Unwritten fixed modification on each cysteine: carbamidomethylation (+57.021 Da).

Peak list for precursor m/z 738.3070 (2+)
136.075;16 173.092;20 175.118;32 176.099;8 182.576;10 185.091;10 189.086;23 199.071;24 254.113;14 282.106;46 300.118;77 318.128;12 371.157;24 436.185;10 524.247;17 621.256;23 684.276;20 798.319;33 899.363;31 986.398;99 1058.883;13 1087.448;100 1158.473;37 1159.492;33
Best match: DTTATSTNCAYDR [confident]
PTMs: only the fixed ones
Elemental formula: C57H90N18O26S
Theoretical neutral mass: 1474.5994 Da
Residues the ladder does not order: D1-T3, A10-D12
Annotation: y1 = 175.12; y4 = 524.25; y5 = 684.28; y6 = 798.32; y7 = 899.36; y8 = 986.40; y9 = 1087.45; y10 = 1158.47; b3 = 318.13; y3-NH3 = 436.19; y11-H2O++ = 621.26; b2-H2O = 199.07; b3-H2O = 300.12; b4-H2O = 371.16; a2 = 189.09; int. TA = 173.09; imm Y = 136.08

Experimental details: Metaproteomics of free-living bacterioplankton (0.2–3 µm) during a North Sea spring phytoplankton bloom, sampled at 7 am and 9 pm on three consecutive days to resolve semi-diurnal changes, plus single morning samples six days before and four days after to capture longer-term changes. Each filter was analysed in replicate by gel fractionation LC-MS/MS. The sample: organism: bacterioplankton community (unclassified bacteria); material: seawater, 0.2-3 µm filter fraction (free-living bacteria); setting: coastal North Sea, 1 m depth, spring phytoplankton bloom; time: sampling day 7; time of day: 9 pm (late); fraction: gel slice 19. Proteins were proteolysed with trypsin. Fragment spectra were generated by HCD and measured on Q Exactive.